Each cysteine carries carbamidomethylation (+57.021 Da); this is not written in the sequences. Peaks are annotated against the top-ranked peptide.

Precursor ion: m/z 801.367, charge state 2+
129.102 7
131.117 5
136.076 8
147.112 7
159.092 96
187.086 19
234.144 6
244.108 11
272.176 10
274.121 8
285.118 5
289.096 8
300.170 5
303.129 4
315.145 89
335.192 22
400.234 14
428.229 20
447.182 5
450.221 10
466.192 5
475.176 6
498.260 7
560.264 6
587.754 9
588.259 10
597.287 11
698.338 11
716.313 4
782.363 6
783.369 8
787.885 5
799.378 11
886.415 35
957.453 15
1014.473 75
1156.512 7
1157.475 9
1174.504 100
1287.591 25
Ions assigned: 129.102 -> y1-18, 147.112 -> y1, 159.092 -> imm(W), 234.144 -> y2, 244.108 -> int(GW), 272.176 -> int(WL-28), 274.121 -> int(LC), 289.096 -> int(CGA), 300.170 -> int(WL), 315.145 -> b3, 335.192 -> y3, 400.234 -> a4, 428.229 -> b4, 450.221 -> y4, 560.264 -> a5, 587.754 -> y11^2+, 588.259 -> b5, 597.287 -> y5, 698.338 -> y6, 716.313 -> b7, 782.363 -> y7-17, 799.378 -> y7, 886.415 -> y8, 957.453 -> y9, 1014.473 -> y10, 1157.475 -> y11-17, 1174.504 -> y11, 1287.591 -> y12
Call: AGWLCGASTTFDTSK - almost certain
Chemical formula: C69H104N18O24S | Calculated mass: 1600.7192 Da | Protein: Voltage-dependent anion-selective channel (NEZAVI_LOCUS14292, A0A9P0HQE5) | Neutral mass: 1600.719 Da | Order not shown by the fragments: A1-W3

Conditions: Derived from Nezara viridula. Sample conditions: material: salivary glands; sex and stage: mature female; extract: soluble protein extract, trypsin digest. The digest was prepared with trypsin. MS instrument: Q Exactive Plus.